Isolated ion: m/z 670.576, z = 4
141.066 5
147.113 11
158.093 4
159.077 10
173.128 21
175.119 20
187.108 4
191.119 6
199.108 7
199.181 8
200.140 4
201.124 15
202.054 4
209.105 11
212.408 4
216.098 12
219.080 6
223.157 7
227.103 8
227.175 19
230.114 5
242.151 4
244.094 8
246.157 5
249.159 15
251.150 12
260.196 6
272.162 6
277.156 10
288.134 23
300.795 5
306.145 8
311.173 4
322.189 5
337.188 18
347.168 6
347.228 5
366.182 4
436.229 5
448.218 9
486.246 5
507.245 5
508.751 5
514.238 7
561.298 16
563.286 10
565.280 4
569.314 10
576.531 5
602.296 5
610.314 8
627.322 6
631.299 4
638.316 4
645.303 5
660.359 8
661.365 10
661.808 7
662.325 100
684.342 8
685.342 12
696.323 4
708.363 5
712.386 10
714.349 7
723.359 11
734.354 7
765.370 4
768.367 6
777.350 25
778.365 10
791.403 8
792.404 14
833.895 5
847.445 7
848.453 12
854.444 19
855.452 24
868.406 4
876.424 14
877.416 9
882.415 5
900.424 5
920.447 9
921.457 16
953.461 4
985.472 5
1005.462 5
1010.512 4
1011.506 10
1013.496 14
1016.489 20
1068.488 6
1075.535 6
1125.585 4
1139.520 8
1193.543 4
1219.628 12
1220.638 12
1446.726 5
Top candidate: GTFAHLSE[Carbamidomethyl]LHC[Carbamidomethyl]DKLHVDPENFR (about even); GTFAH[Carbamidomethyl]LSELHC[Carbamidomethyl]DKLHVDPENFR (less likely)
The fragments leave the site open.
Neutral mass: 2678.275 Da
Peak labels under the best match:
b2-18: 141.066
y1-17: 158.093
b2: 159.077
y1: 175.119
b3-18: 288.134
b3: 306.145
y2: 322.189
y3: 436.229
a5: 486.246
y8^2: 507.245
b5: 514.238
y4: 565.280
b6: 627.322
y5-17: 645.303
y5: 662.325
y11^2: 685.342
b7: 714.349
y12^2: 765.370
y18^3: 768.367
y6: 777.350
b14^2: 833.895
y7: 876.424
b8-18: 882.415
b8: 900.424
b9: 1013.496

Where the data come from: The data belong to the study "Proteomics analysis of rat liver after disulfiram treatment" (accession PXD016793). Material from Rattus norvegicus was analysed. Recorded for this sample: strain: Sprague-Dawley; material: liver; treatment: disulfiram; dose: 100 mg/kg body weight; medium: standard diet; time: 12 weeks. Digested with trypsin. The fragmentation method was HCD, and the measurements were made on Q Exactive.